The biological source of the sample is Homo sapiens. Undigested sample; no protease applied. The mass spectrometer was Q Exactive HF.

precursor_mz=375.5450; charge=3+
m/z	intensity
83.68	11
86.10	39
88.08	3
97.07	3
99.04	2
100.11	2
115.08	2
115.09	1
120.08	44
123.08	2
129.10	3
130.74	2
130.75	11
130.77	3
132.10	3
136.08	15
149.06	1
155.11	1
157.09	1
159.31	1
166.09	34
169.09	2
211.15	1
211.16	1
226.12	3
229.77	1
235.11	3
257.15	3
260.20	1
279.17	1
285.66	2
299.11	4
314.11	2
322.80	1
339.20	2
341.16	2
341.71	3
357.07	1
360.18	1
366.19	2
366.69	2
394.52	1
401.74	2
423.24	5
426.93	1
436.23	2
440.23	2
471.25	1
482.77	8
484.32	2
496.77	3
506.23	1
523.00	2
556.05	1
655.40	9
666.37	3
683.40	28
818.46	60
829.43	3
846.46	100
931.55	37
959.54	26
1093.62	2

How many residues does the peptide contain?
Residues: 9.

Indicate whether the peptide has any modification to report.
None to report.

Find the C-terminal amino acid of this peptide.
Phenylalanine (F)

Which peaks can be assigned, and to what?
immonium L/I 86.10; immonium F 120.08; immonium Y 136.08; y1 166.09; b4++ 257.15; y2 279.17; b5++ 285.66; a6 655.40; b6-NH3 666.37; b6 683.40; a7 818.46; b7-NH3 829.43; b7 846.46; a8 931.55; b8 959.54

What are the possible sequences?
RRAEGLYLF
How sure: near certain, 99%
Runners-up: none in contention

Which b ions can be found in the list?
b4, b5, b6, b7 and b8.